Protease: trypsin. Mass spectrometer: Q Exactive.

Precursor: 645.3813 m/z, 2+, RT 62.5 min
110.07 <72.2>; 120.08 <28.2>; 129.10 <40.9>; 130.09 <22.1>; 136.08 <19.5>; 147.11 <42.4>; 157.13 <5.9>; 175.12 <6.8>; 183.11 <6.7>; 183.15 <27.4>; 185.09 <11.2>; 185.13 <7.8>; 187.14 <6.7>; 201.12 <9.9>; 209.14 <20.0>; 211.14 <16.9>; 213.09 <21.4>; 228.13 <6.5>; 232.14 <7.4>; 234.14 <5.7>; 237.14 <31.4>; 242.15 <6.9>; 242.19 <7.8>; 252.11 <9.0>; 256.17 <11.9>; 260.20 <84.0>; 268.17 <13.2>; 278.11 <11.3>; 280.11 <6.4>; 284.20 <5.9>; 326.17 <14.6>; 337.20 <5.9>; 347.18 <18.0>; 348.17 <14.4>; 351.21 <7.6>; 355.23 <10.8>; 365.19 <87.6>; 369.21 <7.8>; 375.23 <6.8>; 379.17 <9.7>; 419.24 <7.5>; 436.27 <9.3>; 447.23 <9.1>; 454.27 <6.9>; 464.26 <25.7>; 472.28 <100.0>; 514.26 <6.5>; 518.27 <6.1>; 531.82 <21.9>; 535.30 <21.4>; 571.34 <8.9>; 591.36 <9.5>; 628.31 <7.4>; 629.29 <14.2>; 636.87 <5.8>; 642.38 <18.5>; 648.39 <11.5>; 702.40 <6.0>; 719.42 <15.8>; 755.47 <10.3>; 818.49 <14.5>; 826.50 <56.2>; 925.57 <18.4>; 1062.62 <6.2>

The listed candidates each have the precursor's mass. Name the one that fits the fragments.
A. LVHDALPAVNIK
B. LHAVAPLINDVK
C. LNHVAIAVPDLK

Select C (LNHVAIAVPDLK).

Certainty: very strong
Annotated peaks:
ion	m/z
imm(H)	110.07
y1-H2O	129.10
y1-NH3	130.09
y1	147.11
internal-AI-CO	157.13
internal-PD-CO	185.09
internal-AI	185.13
internal-HV-CO	209.14
internal-PD	213.09
b2	228.13
internal-HV	237.14
y2-H2O	242.19
internal-NH	252.11
internal-AIA	256.17
y2	260.20
internal-AVP	268.17
internal-VAI	284.20
internal-PDL	326.17
a3	337.20
b3-H2O	347.18
b3-NH3	348.17
b7-H2O++	351.21
internal-VAIA	355.23
b3	365.19
y3	375.23
a4	436.27
b4-NH3	447.23
y4-H2O	454.27
b4	464.26
y4	472.28
b5-NH3	518.27
y10++	531.82
b5	535.30
y5	571.34
p-NH3++	636.87
y6	642.38
b6	648.39
b7-NH3	702.40
b7	719.42
y7	755.47
b8	818.49
y8	826.50
y9	925.57